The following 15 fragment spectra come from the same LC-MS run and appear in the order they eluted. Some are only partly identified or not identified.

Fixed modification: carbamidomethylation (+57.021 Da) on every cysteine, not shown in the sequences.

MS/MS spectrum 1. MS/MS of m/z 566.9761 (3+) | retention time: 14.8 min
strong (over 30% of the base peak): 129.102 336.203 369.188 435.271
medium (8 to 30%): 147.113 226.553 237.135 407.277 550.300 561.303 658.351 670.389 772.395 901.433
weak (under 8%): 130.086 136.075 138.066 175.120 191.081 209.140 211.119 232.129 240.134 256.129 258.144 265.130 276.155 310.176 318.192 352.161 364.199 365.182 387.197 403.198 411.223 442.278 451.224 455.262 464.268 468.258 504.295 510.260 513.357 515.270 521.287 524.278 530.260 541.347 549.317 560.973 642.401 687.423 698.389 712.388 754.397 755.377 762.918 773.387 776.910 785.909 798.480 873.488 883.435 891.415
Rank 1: no confident match

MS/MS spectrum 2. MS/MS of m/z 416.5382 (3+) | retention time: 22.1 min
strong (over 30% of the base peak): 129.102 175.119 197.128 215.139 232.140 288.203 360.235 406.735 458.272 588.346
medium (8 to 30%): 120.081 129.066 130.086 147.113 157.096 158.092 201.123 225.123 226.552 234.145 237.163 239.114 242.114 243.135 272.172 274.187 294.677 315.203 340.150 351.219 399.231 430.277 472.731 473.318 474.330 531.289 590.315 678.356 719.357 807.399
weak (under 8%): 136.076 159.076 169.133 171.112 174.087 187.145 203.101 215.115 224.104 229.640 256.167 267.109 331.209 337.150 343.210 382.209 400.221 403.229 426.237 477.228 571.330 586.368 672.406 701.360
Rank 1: TTTHEFGAEVR
Estimated probability: 99%
Identified fragments: 175.119 y1, 274.187 y2, 403.229 y3, 531.289 y5, 678.356 y6, 807.399 y7, 472.731 y8^2, 203.101 b2, 158.092 y1-17, 120.081 F immonium

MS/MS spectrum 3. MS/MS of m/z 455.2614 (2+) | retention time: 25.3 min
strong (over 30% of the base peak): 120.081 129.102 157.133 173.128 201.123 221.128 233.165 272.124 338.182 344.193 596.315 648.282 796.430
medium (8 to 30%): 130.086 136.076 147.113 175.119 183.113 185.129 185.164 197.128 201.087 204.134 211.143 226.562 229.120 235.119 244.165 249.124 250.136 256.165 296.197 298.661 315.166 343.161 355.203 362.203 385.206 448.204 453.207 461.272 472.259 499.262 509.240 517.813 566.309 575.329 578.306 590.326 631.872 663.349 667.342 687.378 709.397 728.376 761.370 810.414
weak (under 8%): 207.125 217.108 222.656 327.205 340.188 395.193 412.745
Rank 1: ISLPHGTGK
Estimated probability: 99%
Identified fragments: 147.113 y1, 204.134 y2, 362.203 y4, 499.262 y5, 250.136 y5^2, 596.315 y6, 298.661 y6^2, 709.397 y7, 355.203 y7^2, 796.430 y8, 201.123 b2, 129.102 y1-18, 130.086 y1-17, 344.193 y4-18, 578.306 y6-18, 183.113 b2-18, 296.197 b3-18, 173.128 a2

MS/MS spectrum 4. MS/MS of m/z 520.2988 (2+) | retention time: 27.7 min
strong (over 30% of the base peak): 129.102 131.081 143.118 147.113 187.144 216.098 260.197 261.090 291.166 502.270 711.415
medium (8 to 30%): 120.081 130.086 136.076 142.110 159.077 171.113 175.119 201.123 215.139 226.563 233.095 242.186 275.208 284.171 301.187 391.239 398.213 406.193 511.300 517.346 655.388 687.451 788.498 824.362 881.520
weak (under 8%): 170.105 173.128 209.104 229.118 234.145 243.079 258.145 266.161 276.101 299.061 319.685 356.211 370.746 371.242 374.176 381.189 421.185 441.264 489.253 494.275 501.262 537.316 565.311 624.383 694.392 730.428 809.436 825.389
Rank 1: SAGISIINHK
Estimated probability: 99%
Identified fragments: 147.113 y1, 284.171 y2, 398.213 y3, 511.300 y4, 624.383 y5, 711.415 y6, 356.211 y6^2, 881.520 y8, 441.264 y8^2, 159.077 b2, 216.098 b3, 129.102 y1-18, 130.086 y1-17, 266.161 y2-18, 381.189 y3-17, 494.275 y4-17, 694.392 y6-17, 131.081 a2, 258.145 internal GIS

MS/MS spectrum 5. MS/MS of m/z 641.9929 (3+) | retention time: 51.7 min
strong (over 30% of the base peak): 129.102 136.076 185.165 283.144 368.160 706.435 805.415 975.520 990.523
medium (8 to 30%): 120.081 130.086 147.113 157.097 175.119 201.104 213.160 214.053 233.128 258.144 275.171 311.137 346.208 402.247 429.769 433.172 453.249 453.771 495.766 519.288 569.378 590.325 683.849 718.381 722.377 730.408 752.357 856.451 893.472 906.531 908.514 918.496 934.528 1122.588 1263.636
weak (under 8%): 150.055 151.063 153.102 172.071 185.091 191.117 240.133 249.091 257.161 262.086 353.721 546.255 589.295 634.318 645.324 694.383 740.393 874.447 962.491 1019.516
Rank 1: TM(+15.99)GNLKPFGPLYENAQK
Estimated probability: 99%
Identified fragments: 147.113 y1, 275.171 y2, 346.208 y3, 589.295 y5, 752.357 y6, 1019.516 y9, 1263.636 y11, 249.091 b2, 129.102 y1-18, 130.086 y1-17, 257.161 y2-18, 258.144 y2-17, 185.091 b2-64, 962.491 precursor^2, 120.081 F immonium, 136.076 Y immonium

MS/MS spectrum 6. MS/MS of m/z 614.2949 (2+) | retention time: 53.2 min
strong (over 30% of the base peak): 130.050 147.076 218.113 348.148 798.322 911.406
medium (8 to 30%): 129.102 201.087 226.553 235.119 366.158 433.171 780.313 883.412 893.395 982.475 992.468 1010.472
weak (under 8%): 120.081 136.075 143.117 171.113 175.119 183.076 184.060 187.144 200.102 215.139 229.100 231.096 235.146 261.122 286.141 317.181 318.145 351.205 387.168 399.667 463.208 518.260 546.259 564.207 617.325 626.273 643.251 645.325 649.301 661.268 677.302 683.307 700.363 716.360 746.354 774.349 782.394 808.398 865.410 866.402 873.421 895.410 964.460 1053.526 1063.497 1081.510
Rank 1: HPMPYGDLVAQ
Estimated probability: 99%
Identified fragments: 147.076 y1, 218.113 y2, 317.181 y3, 235.119 b2, 366.158 b3, 463.208 b4, 626.273 b5, 798.322 b7, 399.667 b7^2, 911.406 b8, 1010.472 b9, 1081.510 b10, 130.050 y1-17, 200.102 y2-18, 201.087 y2-17, 348.148 b3-18, 780.313 b7-18, 893.395 b8-18, 992.468 b9-18, 1063.497 b10-18, 883.412 a8, 982.475 a9, 143.117 internal VA-28, 171.113 internal VA, 229.100 internal PM, 261.122 internal PY, 286.141 internal GDL, 318.145 internal PYG, 433.171 internal PYGD, 546.259 internal PYGDL, 645.325 internal PYGDLV, 661.268 internal PMPYGD, 136.075 Y immonium

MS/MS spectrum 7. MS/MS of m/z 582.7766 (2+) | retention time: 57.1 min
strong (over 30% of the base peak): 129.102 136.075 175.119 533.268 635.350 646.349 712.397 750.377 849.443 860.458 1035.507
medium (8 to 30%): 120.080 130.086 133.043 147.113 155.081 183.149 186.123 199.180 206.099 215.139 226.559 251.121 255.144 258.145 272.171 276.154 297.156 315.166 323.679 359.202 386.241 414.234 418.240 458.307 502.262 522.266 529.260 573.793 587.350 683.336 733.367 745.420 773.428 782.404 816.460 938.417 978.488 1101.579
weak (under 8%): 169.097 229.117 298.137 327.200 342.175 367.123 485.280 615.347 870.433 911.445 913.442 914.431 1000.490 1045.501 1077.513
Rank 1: SGCSWEAVIR
Estimated probability: 90%
Identified fragments: 175.119 y1, 458.307 y4, 587.350 y5, 773.428 y6, 860.458 y7, 1077.513 y9, 133.043 C(cam) immonium

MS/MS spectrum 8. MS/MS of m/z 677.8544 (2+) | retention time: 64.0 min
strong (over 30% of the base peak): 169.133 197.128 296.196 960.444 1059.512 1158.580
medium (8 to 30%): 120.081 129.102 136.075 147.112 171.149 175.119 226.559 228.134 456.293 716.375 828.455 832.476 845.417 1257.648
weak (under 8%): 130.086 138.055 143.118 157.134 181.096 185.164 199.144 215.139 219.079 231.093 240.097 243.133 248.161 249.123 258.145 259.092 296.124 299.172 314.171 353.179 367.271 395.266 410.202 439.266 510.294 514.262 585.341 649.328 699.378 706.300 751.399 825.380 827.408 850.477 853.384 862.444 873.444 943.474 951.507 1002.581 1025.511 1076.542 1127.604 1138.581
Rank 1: PVVVDEMEPLAR
Estimated probability: 99%
Identified fragments: 175.119 y1, 456.293 y4, 585.341 y5, 716.375 y6, 845.417 y7, 960.444 y8, 1059.512 y9, 1158.580 y10, 1257.648 y11, 197.128 b2, 296.196 b3, 395.266 b4, 510.294 b5, 439.266 y4-17, 827.408 y7-18, 169.133 a2, 367.271 a4, 171.149 internal VV-28, 199.144 internal VV, 314.171 internal VVD

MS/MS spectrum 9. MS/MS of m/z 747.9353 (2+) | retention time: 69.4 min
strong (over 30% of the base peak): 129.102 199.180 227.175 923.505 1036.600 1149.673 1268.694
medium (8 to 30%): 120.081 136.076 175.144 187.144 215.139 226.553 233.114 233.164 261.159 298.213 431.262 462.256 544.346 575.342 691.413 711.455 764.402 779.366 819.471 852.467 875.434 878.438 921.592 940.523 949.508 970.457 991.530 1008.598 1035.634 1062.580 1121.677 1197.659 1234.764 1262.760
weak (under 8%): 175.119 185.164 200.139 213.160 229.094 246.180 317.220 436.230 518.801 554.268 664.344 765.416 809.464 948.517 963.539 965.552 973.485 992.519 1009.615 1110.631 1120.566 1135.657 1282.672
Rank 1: LIASGIRPINNIVD
Estimated probability: 99%
Identified fragments: 233.114 y2, 940.523 y8, 1110.631 y10, 1197.659 y11, 1268.694 y12, 227.175 b2, 298.213 b3, 711.455 b7, 921.592 b9, 1035.634 b10, 1149.673 b11, 575.342 b11^2, 1262.760 b12, 923.505 y8-17, 462.256 y8-17^2, 518.801 y9-17^2, 199.180 a2, 1121.677 a11, 1234.764 a12, 185.164 internal IV-28, 213.160 internal IV, 229.094 internal NN

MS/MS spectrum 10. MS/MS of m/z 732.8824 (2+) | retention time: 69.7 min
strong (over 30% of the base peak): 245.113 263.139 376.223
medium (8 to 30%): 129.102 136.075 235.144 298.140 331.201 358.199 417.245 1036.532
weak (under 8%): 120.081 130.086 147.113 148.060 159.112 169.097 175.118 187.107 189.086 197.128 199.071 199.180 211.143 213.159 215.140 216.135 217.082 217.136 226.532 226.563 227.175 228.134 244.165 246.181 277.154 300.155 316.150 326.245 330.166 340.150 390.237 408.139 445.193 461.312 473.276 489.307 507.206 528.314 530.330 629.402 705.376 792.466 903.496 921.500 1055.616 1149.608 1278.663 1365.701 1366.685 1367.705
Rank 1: VSELDEYVIGNVK
Estimated probability: 99%
Identified fragments: 147.113 y1, 246.181 y2, 417.245 y4, 530.330 y5, 629.402 y6, 792.466 y7, 921.500 y8, 1036.532 y9, 1149.608 y10, 1278.663 y11, 1365.701 y12, 187.107 b2, 316.150 b3, 129.102 y1-18, 130.086 y1-17, 903.496 y8-18, 169.097 b2-18, 298.140 b3-18, 159.112 a2, 136.075 Y immonium

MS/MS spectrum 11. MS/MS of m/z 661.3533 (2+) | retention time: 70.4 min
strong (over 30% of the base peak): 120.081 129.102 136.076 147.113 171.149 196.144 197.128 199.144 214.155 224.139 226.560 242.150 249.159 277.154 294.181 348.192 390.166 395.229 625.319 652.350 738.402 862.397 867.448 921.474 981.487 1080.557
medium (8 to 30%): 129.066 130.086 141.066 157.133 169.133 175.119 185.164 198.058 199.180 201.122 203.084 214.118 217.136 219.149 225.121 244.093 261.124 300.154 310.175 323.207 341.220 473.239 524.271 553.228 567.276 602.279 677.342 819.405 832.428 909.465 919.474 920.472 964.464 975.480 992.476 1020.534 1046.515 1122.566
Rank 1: QLVNELTETFK
Estimated probability: 99%
Identified fragments: 147.113 y1, 294.181 y2, 395.229 y3, 524.271 y4, 625.319 y5, 738.402 y6, 867.448 y7, 981.487 y8, 1080.557 y9, 242.150 b2, 341.220 b3, 129.102 y1-18, 130.086 y1-17, 277.154 y2-17, 964.464 y8-17, 224.139 b2-18, 225.121 b2-17, 323.207 b3-18, 567.276 b5-17, 909.465 b8-18, 214.155 a2, 652.350 precursor-18^2, 214.118 internal VN, 244.093 internal NE, 120.081 F immonium

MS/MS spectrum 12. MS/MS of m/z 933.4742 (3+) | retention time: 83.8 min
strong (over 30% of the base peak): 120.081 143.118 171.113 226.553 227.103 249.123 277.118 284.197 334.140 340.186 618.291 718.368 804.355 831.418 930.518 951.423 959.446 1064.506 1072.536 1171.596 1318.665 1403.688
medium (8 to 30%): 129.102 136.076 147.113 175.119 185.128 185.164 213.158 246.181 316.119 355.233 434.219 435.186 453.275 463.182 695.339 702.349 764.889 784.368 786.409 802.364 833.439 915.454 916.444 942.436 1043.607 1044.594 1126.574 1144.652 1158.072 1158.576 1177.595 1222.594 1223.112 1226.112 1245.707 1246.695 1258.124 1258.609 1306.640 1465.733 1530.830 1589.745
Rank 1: AVIAEGM(+15.99)ESGGHIGEVTTLVLVNAVCR
Estimated probability: 85%
Identified fragments: 175.119 y1, 434.219 y3, 718.368 y6, 930.518 y8, 1043.607 y9, 1144.652 y10, 1245.707 y11, 1530.830 y14, 1158.072 y22^2, 1222.594 y23^2, 1258.124 y24^2, 171.113 b2, 284.197 b3, 355.233 b4, 1226.112 y24-64^2, 143.118 a2, 1158.576 y22^2 M+1

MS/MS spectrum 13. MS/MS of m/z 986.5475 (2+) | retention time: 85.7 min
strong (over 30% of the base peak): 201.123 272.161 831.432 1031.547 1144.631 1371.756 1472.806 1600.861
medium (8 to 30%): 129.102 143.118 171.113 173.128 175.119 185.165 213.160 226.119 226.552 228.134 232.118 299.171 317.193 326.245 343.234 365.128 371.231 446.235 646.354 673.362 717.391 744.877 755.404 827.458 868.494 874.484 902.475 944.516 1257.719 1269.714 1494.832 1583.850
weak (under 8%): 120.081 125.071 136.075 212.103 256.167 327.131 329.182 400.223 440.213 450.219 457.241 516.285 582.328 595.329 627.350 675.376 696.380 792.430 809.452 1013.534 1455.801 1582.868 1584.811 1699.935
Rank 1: SIAVQTNLLSLNASIEAAR via the M+1 peak
Estimated probability: 99%
Identified fragments: 175.119 y1, 317.193 y3, 446.235 y4, 646.354 y6, 717.391 y7, 831.432 y8, 944.516 y9, 1031.547 y10, 1144.631 y11, 1257.719 y12, 1371.756 y13, 1472.806 y14, 1600.861 y15, 1699.935 y16, 201.123 b2, 272.161 b3, 371.231 b4, 827.458 b8, 1013.534 y10-18, 1582.868 y15-18, 1583.850 y15-17, 792.430 y15-17^2, 582.328 b6-18, 809.452 b8-18, 173.128 a2, 343.234 a4, 143.118 internal AV-28, 171.113 internal AV, 228.134 internal VQ, 299.171 internal AVQ, 329.182 internal VQT, 457.241 internal QTNL

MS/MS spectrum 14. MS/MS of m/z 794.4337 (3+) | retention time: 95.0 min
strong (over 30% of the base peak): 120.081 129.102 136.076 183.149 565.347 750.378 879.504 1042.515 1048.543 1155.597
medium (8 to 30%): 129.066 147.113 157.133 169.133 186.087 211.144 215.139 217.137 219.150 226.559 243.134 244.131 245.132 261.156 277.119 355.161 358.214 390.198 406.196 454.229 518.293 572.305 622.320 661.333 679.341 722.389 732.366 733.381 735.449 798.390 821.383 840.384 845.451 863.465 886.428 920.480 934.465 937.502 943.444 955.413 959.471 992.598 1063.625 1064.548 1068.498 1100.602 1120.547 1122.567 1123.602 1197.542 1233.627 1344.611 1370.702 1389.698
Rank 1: DILRDGTDGVIYAIGSAVPHALK
Estimated probability: 90%
Identified fragments: 147.113 y1, 565.347 y5, 735.449 y7, 879.504 y9, 992.598 y10, 1063.625 y11, 886.428 b8, 943.444 b9, 1042.515 b10, 1155.597 b11, 1389.698 b13, 129.102 y1-18, 136.076 Y immonium

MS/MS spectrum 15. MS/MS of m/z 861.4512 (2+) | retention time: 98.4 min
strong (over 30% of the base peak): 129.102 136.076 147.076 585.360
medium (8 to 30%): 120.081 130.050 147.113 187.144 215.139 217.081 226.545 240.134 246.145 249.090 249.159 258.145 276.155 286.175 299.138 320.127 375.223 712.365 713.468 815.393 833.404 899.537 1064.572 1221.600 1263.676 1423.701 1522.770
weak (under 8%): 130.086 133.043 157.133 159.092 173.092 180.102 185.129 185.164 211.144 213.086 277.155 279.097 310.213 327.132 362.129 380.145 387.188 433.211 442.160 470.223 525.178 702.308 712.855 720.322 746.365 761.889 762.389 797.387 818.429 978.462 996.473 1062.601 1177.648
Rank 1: IYDTLGTLSEQIAAVQ
Estimated probability: 70%
Identified fragments: 147.076 y1, 246.145 y2, 277.155 b2, 1221.600 b11, 130.050 y1-17, 746.365 b7-18, 249.159 a2, 380.145 internal YDT, 387.188 internal DTLG, 136.076 Y immonium

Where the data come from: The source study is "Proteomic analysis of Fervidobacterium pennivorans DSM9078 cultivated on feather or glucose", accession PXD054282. Sample source (organism): Fervidobacterium pennivorans DSM 9078. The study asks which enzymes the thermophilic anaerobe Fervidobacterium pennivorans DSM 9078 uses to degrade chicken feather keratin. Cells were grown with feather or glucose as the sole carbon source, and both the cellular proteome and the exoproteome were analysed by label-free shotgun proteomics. Recorded for this sample: strain: DSM 9078; genome: CP003260. The sample was digested using trypsin. What were the spectra measured on? Orbitrap Exploris 480.